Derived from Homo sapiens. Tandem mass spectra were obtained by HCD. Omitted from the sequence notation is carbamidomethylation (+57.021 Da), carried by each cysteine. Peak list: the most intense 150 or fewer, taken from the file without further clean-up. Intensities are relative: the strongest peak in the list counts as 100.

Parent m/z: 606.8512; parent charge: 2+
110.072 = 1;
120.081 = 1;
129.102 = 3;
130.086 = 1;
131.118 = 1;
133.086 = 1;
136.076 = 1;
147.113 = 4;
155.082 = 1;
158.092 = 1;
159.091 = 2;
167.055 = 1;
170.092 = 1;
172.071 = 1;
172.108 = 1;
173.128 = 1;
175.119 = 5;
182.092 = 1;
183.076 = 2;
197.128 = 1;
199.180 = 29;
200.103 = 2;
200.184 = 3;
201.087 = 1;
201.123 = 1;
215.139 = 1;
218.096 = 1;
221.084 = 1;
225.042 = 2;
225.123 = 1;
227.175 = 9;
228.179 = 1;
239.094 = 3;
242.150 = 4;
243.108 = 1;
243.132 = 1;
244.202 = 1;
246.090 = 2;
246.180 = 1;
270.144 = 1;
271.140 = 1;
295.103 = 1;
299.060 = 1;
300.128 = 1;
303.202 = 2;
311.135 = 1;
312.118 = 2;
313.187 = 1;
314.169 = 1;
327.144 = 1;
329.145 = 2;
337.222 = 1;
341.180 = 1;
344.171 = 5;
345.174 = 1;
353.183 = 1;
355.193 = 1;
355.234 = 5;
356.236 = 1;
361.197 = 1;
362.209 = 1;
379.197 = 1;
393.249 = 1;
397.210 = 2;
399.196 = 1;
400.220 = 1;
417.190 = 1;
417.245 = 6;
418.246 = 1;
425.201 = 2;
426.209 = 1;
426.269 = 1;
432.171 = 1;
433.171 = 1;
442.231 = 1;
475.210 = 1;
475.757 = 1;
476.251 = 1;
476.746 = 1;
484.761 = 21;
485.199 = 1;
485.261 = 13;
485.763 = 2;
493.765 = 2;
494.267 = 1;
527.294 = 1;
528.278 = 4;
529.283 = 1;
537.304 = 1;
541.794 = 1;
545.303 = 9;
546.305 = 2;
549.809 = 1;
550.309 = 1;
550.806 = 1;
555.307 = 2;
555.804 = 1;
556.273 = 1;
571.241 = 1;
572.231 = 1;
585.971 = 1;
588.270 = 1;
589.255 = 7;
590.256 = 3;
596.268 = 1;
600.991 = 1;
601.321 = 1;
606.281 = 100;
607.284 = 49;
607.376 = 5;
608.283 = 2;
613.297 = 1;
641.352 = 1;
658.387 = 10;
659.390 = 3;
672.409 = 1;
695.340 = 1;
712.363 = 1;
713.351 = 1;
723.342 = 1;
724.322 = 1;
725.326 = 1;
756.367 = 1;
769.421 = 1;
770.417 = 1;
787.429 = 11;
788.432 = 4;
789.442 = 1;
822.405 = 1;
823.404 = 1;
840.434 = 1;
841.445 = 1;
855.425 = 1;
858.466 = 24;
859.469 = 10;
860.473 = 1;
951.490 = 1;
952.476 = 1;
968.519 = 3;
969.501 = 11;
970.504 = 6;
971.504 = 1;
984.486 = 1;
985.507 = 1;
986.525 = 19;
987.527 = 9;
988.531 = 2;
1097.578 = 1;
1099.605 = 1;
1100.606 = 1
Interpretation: LIQAEIQNGVK 99%
Chemical formula: C53H93N15O17
Calculated mass: 1211.6874 Da
Intensity explained: 53%
Bond coverage: 10 of 10
Protein: Aminoacyl tRNA synthase complex-interacting multifunctional protein 1 (AIMP1, Q12904)
Location: 66-76
Observed mass: 1211.688 Da
Annotation:
129.102 y1-18
130.086 y1-17
147.113 y1
172.071 internal NG
172.108 internal QA-28
183.076 internal AE-18
199.180 a2
200.103 internal QA
200.184 a2 iso1
201.087 internal AE
215.139 internal EI-28
225.123 internal EI-18
227.175 b2
228.179 b2 iso1
242.150 internal IQ
243.108 internal QN
243.132 internal EI
246.180 y2
271.140 internal NGV
300.128 internal QNG
303.202 y3
311.135 internal QAE-18
313.187 internal IQA
314.169 internal AEI
329.145 internal QAE
337.222 b3-18
355.234 b3
356.236 b3 iso1
399.196 internal QNGV
400.220 y4-17
417.245 y4
418.246 y4 iso1
426.269 b4
442.231 internal IQAE
484.761 y9-18^2+
485.261 y9-18^2+ iso1
485.763 y9-18^2+ iso2
493.765 y9^2+
494.267 y9^2+ iso1
528.278 y5-17
529.283 y5-17 iso1
537.304 b5-18
541.794 y10-17^2+
545.303 y5
546.305 y5 iso1
555.307 b5
658.387 y6
659.390 y6 iso1
769.421 y7-18
770.417 y7-18 iso1
787.429 y7
788.432 y7 iso1
789.442 y7 iso2
841.445 y8-17
858.466 y8
859.469 y8 iso1
860.473 y8 iso2
968.519 y9-18
969.501 y9-17
970.504 y9-17 iso1
971.504 y9-17 iso2
986.525 y9
987.527 y9 iso1
988.531 y9 iso2
1099.605 y10
1100.606 y10 iso1